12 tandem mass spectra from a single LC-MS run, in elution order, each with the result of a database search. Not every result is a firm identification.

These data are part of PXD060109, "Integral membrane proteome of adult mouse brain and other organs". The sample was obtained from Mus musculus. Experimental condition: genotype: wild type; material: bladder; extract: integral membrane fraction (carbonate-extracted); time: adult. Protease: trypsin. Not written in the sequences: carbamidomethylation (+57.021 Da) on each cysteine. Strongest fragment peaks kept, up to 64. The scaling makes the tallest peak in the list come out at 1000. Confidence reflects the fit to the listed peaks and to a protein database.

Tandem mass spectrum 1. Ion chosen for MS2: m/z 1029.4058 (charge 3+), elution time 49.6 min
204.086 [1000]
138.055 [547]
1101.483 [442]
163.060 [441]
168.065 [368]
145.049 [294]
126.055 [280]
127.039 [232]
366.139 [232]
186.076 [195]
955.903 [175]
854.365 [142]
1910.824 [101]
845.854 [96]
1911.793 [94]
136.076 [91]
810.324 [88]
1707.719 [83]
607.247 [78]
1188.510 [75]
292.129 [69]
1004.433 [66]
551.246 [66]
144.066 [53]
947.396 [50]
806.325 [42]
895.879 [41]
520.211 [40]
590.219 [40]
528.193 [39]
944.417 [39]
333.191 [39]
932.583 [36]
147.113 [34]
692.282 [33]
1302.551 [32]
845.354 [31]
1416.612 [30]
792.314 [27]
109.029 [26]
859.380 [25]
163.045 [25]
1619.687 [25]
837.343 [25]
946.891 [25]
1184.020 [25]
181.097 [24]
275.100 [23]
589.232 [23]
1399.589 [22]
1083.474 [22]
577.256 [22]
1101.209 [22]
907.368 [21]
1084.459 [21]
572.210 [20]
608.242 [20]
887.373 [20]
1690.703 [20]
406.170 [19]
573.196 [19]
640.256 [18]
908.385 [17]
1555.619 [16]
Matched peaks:
y1 +K 147.113
y2 +W 333.191
y4 +DE 577.256
y5 +D 692.282
y6 +N 806.325
y7 +T 907.368
y8 +P 1004.433
y9 +P 1101.483
y9^2+ 551.246
y10 +S 1188.510
y11 +N 1302.551
y12 +N 1416.612
b2 +YQ 292.129
b3 +N 406.170
b4 +N 520.211
b5 +S 607.247
y9-H2O 1083.474
y9-NH3 1084.459
y12-NH3 1399.589
b2-NH3 275.100
b5-H2O 589.232
b5-NH3 590.219
ox HexNAc fragment 138.055
ox HexNAc fragment 144.066
ox HexNAc-2H2O 168.065
ox HexNAc-H2O 186.076
ox HexNAc 204.086
ox HexHexNAc 366.139
ox Hex2HexNAc 528.193
Y0^2+ 854.365
Y1^2+ 955.903
Y0 1707.719
Y1 1910.824
PPTNDD internal 640.256
Imm-Y 136.076
Shortlist: {"YQN[+1378.4757]NSPPTNDDEWK": "90%"}
Modifications: an N-glycan of composition HexNAc2Hex6 on N3
Chemical formula: C125H188N22O68
Explained intensity: 67%
Species: Mus musculus
Precursor neutral mass: 3085.196 Da

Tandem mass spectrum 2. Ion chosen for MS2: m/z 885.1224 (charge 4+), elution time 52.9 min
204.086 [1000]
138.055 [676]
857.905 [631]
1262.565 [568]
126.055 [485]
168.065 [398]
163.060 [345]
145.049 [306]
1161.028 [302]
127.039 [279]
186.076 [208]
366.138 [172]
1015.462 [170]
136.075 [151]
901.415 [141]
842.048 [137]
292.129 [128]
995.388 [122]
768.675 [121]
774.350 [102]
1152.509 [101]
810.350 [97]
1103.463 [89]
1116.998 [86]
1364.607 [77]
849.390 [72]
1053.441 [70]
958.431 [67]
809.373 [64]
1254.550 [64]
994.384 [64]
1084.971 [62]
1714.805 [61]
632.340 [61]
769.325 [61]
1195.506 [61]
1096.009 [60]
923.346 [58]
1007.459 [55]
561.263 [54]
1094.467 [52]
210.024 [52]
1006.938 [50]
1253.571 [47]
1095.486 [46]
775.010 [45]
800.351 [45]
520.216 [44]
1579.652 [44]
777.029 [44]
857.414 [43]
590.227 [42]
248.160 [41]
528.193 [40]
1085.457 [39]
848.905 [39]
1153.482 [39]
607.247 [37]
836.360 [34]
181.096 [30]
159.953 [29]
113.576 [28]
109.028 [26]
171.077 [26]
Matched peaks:
y2 +TK 248.160
y6 632.340
y14^2+ 809.373
y15 +P 1714.805
y15^2+ 857.905
y16^2+ +S 901.415
y17^2+ +N 958.431
y18^2+ +N 1015.462
b2 +YQ 292.129
b4 +NN 520.216
b5 +S 607.247
y15-H2O^2+ 848.905
y15-NH3^2+ 849.390
y18-NH3^2+ 1006.938
b5-NH3 590.227
b14-H2O^2+ 836.360
ox HexNAc fragment 138.055
ox HexNAc-2H2O 168.065
ox HexNAc-H2O 186.076
ox HexNAc 204.086
ox HexHexNAc 366.138
ox Hex2HexNAc 528.193
Y0^3+ 774.350
Y1^3+ 842.048
Y0^2+ 1161.028
Y1^2+ 1262.565
Imm-Y 136.075
Shortlist: {"YQN[+1216.4229]NSPPTNDDEWKNNGVTK": "90%"}
Modifications: an N-glycan of composition HexNAc2Hex5 on N3
Chemical formula: C144H221N31O72
Explained intensity: 62%
Species: Mus musculus
Precursor neutral mass: 3536.460 Da

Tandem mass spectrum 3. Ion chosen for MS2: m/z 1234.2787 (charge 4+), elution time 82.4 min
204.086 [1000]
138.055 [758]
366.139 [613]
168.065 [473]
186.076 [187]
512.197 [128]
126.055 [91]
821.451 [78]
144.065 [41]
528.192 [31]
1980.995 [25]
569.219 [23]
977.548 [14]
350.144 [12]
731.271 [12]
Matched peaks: no assignments
Shortlist: no peptide assigned
Precursor neutral mass: 4933.086 Da

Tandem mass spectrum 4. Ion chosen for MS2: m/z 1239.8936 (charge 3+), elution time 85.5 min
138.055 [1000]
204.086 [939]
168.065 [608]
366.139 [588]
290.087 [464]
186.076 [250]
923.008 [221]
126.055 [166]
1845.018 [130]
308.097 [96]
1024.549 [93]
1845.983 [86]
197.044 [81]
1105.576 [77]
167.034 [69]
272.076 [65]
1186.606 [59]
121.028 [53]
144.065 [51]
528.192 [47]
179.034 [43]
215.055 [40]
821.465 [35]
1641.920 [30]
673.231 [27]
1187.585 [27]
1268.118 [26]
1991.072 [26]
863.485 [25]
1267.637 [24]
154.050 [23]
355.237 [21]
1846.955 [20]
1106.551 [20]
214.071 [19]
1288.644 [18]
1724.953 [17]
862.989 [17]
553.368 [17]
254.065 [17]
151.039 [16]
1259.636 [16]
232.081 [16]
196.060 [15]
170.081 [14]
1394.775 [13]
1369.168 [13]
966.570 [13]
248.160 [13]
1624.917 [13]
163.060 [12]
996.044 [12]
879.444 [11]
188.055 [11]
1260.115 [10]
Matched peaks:
y2 +TK 248.160
b3 +LLQ 355.237
b5 +VV 553.368
b8 +YLH 966.570
b12 1394.775
ox HexNAc fragment 138.055
ox HexNAc fragment 144.065
ox HexNAc-2H2O 168.065
ox HexNAc-H2O 186.076
ox HexNAc 204.086
ox NeuGc-H2O 290.087
ox NeuGc 308.097
ox HexHexNAc 366.139
ox Hex2HexNAc 528.192
Y0^2+ 821.465
Y1^2+ 923.008
Y1+Fuc^2+ 996.044
Y2^2+ 1024.549
Y3^2+ 1105.576
Y4^2+ 1186.606
Y0 1641.920
Y1 1845.018
Y1+Fuc 1991.072
Shortlist: {"LLQVVYLHSNN[+2075.7299]ITK": "90%"}
Modifications: an N-glycan of composition HexNAc4Hex5Fuc1NeuGc1 on N11
Chemical formula: C154H253N25O79
Explained intensity: 82%
Species: Mus musculus
Precursor neutral mass: 3716.659 Da

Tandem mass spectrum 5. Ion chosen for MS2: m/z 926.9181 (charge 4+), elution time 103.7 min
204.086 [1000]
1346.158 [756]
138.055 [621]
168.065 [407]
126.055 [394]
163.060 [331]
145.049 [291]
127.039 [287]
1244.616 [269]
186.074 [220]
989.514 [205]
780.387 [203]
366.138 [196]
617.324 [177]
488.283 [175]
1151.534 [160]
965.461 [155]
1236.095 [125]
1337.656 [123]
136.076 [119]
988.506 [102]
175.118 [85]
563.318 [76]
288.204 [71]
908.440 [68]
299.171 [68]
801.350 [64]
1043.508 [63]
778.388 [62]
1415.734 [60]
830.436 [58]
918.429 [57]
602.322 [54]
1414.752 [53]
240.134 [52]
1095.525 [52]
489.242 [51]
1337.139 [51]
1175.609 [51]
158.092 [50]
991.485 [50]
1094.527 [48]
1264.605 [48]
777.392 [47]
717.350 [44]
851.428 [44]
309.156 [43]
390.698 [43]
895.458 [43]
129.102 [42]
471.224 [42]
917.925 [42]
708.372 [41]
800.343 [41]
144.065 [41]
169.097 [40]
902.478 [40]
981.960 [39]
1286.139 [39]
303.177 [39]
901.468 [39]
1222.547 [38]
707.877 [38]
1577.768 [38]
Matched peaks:
y1 +R 175.118
y2 +L 288.204
y4 +AE 488.283
y5 +E 617.324
y6 +Y 780.387
y6^2+ 390.698
y7 +A 851.428
y8 +G 908.440
y9 +G 965.461
y10 +E 1094.527
y11 +G 1151.534
y12 +L 1264.605
y15 +AQN 1577.768
y18^2+ +TFH 981.960
y20^2+ +NL 1095.525
b3 +NAL 299.171
a2 158.092
ox HexNAc fragment 138.055
ox HexNAc fragment 144.065
ox HexNAc-2H2O 168.065
ox HexNAc-H2O 186.074
ox HexNAc 204.086
ox HexHexNAc 366.138
Y0^2+ 1244.616
Y1^2+ 1346.158
Imm-Y 136.076
Shortlist: {"NALN[+1216.4229]LTFHAQNLGEGGAYEAELR": "90%"}
Modifications: an N-glycan of composition HexNAc2Hex5 on N4
Chemical formula: C154H242N34O71
Explained intensity: 61%
Species: Mus musculus
Precursor neutral mass: 3703.643 Da

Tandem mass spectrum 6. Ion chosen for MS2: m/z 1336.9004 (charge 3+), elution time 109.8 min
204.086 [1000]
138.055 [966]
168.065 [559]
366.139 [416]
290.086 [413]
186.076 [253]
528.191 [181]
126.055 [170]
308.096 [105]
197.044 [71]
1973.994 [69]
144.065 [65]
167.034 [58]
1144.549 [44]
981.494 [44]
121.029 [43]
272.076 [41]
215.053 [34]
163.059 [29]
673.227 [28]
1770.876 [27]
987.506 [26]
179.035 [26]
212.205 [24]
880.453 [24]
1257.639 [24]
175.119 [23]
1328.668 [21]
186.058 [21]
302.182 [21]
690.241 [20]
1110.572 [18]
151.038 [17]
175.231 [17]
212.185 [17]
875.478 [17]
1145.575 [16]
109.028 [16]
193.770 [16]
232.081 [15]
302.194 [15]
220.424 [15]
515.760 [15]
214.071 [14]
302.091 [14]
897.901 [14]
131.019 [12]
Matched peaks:
y1 +R 175.119
y8 880.453
y9 +T 981.494
y10 +Y 1144.549
y11 +L 1257.639
y12 +A 1328.668
ox HexNAc fragment 138.055
ox HexNAc fragment 144.065
ox HexNAc-2H2O 168.065
ox HexNAc-H2O 186.076
ox HexNAc 204.086
ox NeuGc-H2O 290.086
ox NeuGc 308.096
ox HexHexNAc 366.139
ox Hex2HexNAc 528.191
Y1^2+ 987.506
Y0 1770.876
Y1 1973.994
Shortlist: {"ALN[+2236.7623]GSALYTGSSLDFVR at M+1": "90%"}
Modifications: an N-glycan of composition HexNAc4Hex5NeuGc2 on N3
Chemical formula: C162H259N27O89
Explained intensity: 84%
Species: Mus musculus
Precursor neutral mass: 4007.679 Da (M+1 peak)

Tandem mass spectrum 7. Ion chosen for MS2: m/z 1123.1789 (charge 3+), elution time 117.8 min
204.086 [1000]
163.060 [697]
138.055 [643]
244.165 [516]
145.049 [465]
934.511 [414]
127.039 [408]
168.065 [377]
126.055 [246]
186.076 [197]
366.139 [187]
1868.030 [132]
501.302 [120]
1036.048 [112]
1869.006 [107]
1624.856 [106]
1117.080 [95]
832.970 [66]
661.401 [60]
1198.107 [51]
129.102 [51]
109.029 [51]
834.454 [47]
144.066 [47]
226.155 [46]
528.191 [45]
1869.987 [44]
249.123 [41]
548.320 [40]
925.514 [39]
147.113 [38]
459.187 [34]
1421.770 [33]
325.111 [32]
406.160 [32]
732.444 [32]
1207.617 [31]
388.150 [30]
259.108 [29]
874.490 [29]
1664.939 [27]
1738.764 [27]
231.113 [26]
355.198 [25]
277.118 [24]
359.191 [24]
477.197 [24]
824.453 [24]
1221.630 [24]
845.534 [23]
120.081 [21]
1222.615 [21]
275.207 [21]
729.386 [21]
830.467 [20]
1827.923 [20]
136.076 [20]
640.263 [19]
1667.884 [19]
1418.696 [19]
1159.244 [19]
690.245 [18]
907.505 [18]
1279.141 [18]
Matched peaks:
y1 +K 147.113
y2 +P 244.165
y3 +D 359.191
b5 548.320
b6 +I 661.401
b7 +A 732.444
b8 +L 845.534
b13 1421.770
y1-H2O 129.102
y2-H2O 226.155
ox HexNAc fragment 138.055
ox HexNAc fragment 144.066
ox HexNAc-2H2O 168.065
ox HexNAc-H2O 186.076
ox HexNAc 204.086
ox HexHexNAc 366.139
ox Hex2HexNAc 528.191
Y0^2+ 832.970
Y1^2+ 934.511
Y2^2+ 1036.048
Y3^2+ 1117.080
Y4^2+ 1198.107
Y5^2+ 1279.141
Y0 1664.939
Y1 1868.030
Imm-F 120.081
Shortlist: {"LSPIHIALN[+1702.5813]FSLDPK": "90%"}
Modifications: an N-glycan of composition HexNAc2Hex8 on N9
Chemical formula: C142H231N21O71
Explained intensity: 59%
Species: Mus musculus
Precursor neutral mass: 3366.515 Da

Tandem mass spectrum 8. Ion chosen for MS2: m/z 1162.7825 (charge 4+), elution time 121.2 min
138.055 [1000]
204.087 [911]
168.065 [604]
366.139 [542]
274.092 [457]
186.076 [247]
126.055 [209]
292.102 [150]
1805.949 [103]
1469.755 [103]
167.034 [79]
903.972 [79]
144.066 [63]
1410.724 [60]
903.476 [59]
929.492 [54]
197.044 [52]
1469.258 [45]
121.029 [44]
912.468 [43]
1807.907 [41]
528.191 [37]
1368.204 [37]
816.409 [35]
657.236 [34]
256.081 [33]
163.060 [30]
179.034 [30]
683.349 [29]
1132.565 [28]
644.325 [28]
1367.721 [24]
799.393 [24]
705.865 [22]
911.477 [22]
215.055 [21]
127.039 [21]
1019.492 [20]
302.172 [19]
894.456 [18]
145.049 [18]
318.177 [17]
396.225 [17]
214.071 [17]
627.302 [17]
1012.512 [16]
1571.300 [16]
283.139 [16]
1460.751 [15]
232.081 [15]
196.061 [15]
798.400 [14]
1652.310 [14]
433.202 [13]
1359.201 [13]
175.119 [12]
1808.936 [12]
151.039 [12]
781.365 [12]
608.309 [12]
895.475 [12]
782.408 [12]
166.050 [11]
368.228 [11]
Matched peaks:
y3 +GNK 318.177
y4 +D 433.202
y6 +HL 683.349
y7 +V 782.408
y9 +TE 1012.512
y13 1410.724
y13^2+ 705.865
y17 1805.949
y17^2+ 903.476
b6 644.325
b8 +TA 816.409
b9 +I 929.492
y17-H2O^2+ 894.456
b6-NH3 627.302
b8-H2O 798.400
b8-NH3 799.393
b9-H2O 911.477
b9-NH3 912.468
ox HexNAc fragment 138.055
ox HexNAc fragment 144.066
ox HexNAc-2H2O 168.065
ox HexNAc-H2O 186.076
ox HexNAc 204.087
ox NeuAc-H2O 274.092
ox NeuAc 292.102
ox HexHexNAc 366.139
ox Hex2HexNAc 528.191
ox HexHexNAcNeuAc 657.236
Y0^2+ 1367.721
Y1^2+ 1469.258
PQG internal 283.139
TSL internal 302.172
IPQG internal 396.225
y17^2+ isotope 903.972
Y1^2+ isotope 1469.755
Shortlist: {"ISDTN[+1913.6770]ITAIPQGLPTSLTEVHLDGNK": "90%"}
Modifications: an N-glycan of composition HexNAc4Hex5NeuAc1 on N5
Chemical formula: C191H315N37O95
Explained intensity: 85%
Species: Mus musculus
Precursor neutral mass: 4647.101 Da

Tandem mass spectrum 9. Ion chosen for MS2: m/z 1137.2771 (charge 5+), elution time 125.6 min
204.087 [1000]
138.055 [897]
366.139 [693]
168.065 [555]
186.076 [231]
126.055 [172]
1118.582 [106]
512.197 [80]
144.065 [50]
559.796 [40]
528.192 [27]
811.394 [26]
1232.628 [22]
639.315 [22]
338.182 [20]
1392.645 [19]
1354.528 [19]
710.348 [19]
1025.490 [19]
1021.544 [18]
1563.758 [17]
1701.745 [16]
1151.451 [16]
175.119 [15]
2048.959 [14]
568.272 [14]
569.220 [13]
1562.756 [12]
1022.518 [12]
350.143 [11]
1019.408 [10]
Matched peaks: no assignments
Shortlist: not identified
Precursor neutral mass: 5681.349 Da

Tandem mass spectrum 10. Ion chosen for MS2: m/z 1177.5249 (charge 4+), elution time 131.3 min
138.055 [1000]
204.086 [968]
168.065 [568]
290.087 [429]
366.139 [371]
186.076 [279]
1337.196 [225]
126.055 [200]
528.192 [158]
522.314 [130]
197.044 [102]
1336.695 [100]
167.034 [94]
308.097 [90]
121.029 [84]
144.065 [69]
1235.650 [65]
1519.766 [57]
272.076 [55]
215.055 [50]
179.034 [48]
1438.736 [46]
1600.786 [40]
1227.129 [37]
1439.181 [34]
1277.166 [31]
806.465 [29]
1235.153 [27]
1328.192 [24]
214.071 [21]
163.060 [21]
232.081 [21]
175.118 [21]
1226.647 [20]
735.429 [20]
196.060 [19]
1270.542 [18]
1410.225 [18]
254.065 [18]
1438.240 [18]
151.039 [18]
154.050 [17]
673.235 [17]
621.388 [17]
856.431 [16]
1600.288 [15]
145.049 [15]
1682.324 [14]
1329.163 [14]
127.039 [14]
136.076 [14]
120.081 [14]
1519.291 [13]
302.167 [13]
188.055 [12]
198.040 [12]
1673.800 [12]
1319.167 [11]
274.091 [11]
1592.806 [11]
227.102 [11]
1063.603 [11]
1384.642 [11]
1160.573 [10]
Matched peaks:
y1 +R 175.118
y4 +PHL 522.314
y5 +V 621.388
y6 +N 735.429
y7 +A 806.465
y10 +GSL 1063.603
y14-NH3 1519.766
ox HexNAc fragment 138.055
ox HexNAc fragment 144.065
ox HexNAc-2H2O 168.065
ox HexNAc-H2O 186.076
ox HexNAc 204.086
ox NeuGc-H2O 290.087
ox NeuGc 308.097
ox HexHexNAc 366.139
ox Hex2HexNAc 528.192
Y0^2+ 1235.153
Y1^2+ 1336.695
Y2^2+ 1438.240
Y4^2+ 1600.288
Imm-F 120.081
Y0^2+ isotope 1235.650
Y1^2+ isotope 1337.196
Y2^2+ isotope 1438.736
Y4^2+ isotope 1600.786
Shortlist: {"LGLSFNSITVMEN[+2236.7623]GSLANVPHLR at M+1": "90%"}
Modifications: an N-glycan of composition HexNAc4Hex5NeuGc2 on N13
Chemical formula: C192H313N37O96S
Explained intensity: 80%
Species: Mus musculus
Precursor neutral mass: 4706.070 Da (M+1 peak)

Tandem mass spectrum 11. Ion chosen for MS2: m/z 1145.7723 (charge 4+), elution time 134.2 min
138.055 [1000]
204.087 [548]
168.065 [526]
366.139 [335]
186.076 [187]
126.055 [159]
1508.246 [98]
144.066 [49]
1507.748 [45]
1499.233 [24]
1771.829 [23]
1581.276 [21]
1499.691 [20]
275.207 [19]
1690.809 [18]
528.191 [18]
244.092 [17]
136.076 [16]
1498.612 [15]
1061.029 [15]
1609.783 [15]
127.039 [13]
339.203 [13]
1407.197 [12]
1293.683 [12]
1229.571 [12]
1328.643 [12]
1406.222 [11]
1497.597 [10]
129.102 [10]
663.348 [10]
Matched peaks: no assignments
Shortlist: none found
Precursor neutral mass: 4579.060 Da

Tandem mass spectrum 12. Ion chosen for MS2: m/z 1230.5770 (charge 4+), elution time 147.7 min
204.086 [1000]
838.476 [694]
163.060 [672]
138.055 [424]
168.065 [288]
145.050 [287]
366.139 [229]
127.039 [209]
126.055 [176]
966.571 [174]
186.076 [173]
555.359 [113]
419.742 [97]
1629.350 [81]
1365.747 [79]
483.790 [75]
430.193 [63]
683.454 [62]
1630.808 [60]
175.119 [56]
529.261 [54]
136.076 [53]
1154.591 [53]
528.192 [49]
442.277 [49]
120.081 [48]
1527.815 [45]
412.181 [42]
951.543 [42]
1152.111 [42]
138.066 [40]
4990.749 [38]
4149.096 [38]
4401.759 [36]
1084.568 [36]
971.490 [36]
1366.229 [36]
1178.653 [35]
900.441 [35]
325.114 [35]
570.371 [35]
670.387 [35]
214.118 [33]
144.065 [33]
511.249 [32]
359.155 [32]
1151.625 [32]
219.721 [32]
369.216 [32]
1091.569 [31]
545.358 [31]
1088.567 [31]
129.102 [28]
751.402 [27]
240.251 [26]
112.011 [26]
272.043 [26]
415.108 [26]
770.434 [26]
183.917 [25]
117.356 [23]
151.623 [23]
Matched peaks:
y1 +R 175.119
y4 +PGL 442.277
y5 +L 555.359
y6 +D 670.387
y8 +PA 838.476
y8^2+ 419.742
b9 900.441
b10 +A 971.490
b11 +L 1084.568
ox HexNAc fragment 138.055
ox HexNAc fragment 144.065
ox HexNAc-2H2O 168.065
ox HexNAc-H2O 186.076
ox HexNAc 204.086
ox HexHexNAc 366.139
ox Hex2HexNAc 528.192
Y0^2+ 1527.815
Y1^2+ 1629.350
AADT internal 359.155
Imm-Y 136.076
Shortlist: {"KAADTAVGWALGYMLN[+1864.6342]LTNLIPADLPGLR": "90%"}
Modifications: an N-glycan of composition HexNAc2Hex9 on N16
Chemical formula: C209H340N38O94S
Explained intensity: 55%
Species: Mus musculus
Precursor neutral mass: 4918.279 Da